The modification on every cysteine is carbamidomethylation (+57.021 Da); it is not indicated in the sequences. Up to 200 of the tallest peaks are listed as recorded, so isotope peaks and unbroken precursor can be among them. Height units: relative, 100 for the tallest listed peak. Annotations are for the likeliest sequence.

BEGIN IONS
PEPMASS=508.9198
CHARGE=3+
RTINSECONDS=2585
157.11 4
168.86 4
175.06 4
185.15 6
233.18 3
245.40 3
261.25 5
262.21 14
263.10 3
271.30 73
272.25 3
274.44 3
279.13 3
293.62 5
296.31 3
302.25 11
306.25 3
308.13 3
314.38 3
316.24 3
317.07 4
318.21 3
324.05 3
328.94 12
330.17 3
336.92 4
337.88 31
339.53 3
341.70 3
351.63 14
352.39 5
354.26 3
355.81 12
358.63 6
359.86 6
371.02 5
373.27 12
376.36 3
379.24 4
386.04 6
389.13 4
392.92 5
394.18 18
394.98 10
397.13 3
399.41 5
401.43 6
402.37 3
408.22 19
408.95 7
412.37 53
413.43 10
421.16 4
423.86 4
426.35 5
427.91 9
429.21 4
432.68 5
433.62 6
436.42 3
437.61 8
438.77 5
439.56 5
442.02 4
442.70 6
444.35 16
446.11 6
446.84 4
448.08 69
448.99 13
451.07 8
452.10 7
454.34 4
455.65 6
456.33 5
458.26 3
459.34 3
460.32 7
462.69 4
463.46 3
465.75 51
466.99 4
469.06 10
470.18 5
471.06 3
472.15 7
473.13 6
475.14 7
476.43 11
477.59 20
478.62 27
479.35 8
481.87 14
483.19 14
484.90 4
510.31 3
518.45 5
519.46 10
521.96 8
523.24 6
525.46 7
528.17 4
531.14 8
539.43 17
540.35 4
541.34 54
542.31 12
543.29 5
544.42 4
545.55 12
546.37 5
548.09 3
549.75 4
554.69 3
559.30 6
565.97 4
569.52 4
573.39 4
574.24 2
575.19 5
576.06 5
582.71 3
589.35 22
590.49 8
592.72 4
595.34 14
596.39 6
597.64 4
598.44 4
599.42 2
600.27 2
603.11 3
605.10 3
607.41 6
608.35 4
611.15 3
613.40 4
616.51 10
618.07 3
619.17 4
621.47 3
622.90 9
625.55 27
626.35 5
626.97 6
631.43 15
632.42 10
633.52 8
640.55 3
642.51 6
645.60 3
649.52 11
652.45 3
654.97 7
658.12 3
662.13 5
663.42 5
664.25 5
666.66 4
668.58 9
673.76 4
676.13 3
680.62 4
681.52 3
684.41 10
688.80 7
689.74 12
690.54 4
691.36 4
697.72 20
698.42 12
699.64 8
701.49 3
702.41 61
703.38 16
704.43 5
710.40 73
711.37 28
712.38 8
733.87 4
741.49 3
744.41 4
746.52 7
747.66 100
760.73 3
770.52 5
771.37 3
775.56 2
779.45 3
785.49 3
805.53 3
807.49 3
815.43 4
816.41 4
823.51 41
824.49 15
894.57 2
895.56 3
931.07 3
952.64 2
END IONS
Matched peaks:
m/z 351.63: b_6 2+
m/z 355.81: y_6 2+
m/z 408.22: b_7 2+
m/z 412.37: y_7 2+
m/z 448.08: y_8 2+
m/z 465.75: b_8 2+
m/z 539.43: b_9 2+
m/z 595.34: y_5
m/z 596.39: y_5 isotope
m/z 616.51: b_11 2+
m/z 631.43: b_5
m/z 684.41: b_6-H2O
m/z 697.72: y_12 2+
m/z 702.41: b_6
m/z 703.38: b_6 isotope
m/z 710.40: y_6
m/z 711.37: y_6 isotope
m/z 823.51: y_7
m/z 824.49: y_7 isotope
Best candidate: MKEEIALDM(ox)PGFK
Match probability: 99%
Alternatives: nothing close
Molecular formula: C67H109N15O21S2 | Theoretical neutral mass: 1523.7364 Da | Matched intensity: 30%

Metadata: Sample species: Sus scrofa domesticus. The sample: strain: Pietrain; material: ejaculated spermatozoa; health: mature fertile; fraction: gel band 3; extract: SDS extraction, SDS-PAGE in-gel tryptic digest. enzyme=trypsin. Recorded with CID fragmentation (instrument: LTQ Orbitrap Velos). The fragment scans are low resolution (about ±0.5 m/z).